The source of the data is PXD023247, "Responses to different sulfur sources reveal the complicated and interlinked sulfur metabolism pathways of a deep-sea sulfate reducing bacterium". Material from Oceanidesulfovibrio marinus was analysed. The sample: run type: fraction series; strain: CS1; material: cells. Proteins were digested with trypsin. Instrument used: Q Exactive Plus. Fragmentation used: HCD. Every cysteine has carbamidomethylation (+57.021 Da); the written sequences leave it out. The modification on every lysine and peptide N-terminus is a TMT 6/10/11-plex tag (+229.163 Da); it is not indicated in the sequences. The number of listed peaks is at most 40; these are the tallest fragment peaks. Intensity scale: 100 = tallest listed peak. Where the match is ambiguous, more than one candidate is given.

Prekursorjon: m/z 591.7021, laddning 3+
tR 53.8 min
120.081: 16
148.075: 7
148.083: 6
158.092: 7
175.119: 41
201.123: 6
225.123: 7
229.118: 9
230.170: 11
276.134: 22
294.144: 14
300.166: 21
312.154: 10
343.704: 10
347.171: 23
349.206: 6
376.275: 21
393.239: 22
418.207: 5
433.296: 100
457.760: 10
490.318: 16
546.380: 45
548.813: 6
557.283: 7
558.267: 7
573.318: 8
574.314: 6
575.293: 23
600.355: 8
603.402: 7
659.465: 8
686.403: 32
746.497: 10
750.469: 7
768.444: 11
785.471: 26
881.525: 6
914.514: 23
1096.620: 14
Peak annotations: int. LS 201.12, int. VE 229.12, intact tag 230.17, y(1) 376.28, y(2) 433.30, y(3) 546.38, b(4) 573.32, y(4) 659.47, b(5) 686.40, y(5) 746.50, b(6)-NH3 768.44, b(6) 785.47, b(7) 914.51, b(9)-H2O 1096.62
Proposed peptide: NATGLVELSLLGK (prob. 0.99)
Mods: only the fixed ones
Calculated monoisotopic mass: 1772.0813 Da
Precursor error: +1.8 ppm
Matched intensity: 50%
Backbone bonds with an ion: 9 of 12
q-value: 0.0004
Observed mass: 1772.084 Da
Cleavage: one end was not made by the enzyme
Order not shown by the fragments: N1-G4